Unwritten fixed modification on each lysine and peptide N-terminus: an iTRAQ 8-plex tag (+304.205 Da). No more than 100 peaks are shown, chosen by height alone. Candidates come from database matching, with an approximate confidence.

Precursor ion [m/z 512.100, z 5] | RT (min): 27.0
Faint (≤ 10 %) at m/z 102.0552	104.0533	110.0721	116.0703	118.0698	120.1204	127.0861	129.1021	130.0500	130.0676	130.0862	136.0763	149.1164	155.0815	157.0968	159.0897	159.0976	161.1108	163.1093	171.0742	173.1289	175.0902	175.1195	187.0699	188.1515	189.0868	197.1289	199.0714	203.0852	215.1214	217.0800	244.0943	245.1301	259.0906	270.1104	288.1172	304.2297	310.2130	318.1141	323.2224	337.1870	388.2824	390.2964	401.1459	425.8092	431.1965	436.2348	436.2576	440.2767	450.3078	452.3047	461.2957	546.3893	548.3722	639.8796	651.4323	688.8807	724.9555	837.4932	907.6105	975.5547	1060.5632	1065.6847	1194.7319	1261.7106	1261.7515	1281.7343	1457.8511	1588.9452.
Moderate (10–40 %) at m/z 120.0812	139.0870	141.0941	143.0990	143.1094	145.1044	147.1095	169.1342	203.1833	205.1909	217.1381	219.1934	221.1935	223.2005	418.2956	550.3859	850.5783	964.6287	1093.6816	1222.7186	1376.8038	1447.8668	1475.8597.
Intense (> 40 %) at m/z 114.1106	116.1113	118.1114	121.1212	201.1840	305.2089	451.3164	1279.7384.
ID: LKGGEEGPVLMADTVK - firm
Mods: only the fixed ones
Calculated monoisotopic mass: 2555.4761 Da
Bond coverage: 13 of 15
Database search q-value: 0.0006
Taxon: Felis catus
Order taken from the database: K2-G3, A12-D13
Marked peaks: y1 451.3164, y2 550.3859, y3 651.4323, y5 837.4932, b1 418.2956, b3 907.6105, b4 964.6287, b5 1093.6816, b6 1222.7186, b7 1279.7384, b8 1376.8038, b9 1475.8597, b10 1588.9452, b9-H2O 1457.8511, a1 390.2964, a5 1065.6847, a6 1194.7319, a9 1447.8668, internal-ADT 288.1172, internal-PVL 310.2130, internal-LMAD 431.1965, immonium E 102.0552, immonium M 104.0533, whole tag 305.2089, reporter ion 114.1106, reporter ion 116.1113, reporter ion 118.1114, reporter ion 120.1204, reporter ion 121.1212

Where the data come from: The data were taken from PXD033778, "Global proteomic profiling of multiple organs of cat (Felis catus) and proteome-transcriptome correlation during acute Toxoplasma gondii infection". The sample comes from Felis catus. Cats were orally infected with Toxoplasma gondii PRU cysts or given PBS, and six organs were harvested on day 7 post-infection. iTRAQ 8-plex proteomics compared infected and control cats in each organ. Conditions of this sample: time: 7 days post-infection. The protease here was trypsin. The peptides were measured on TripleTOF 5600.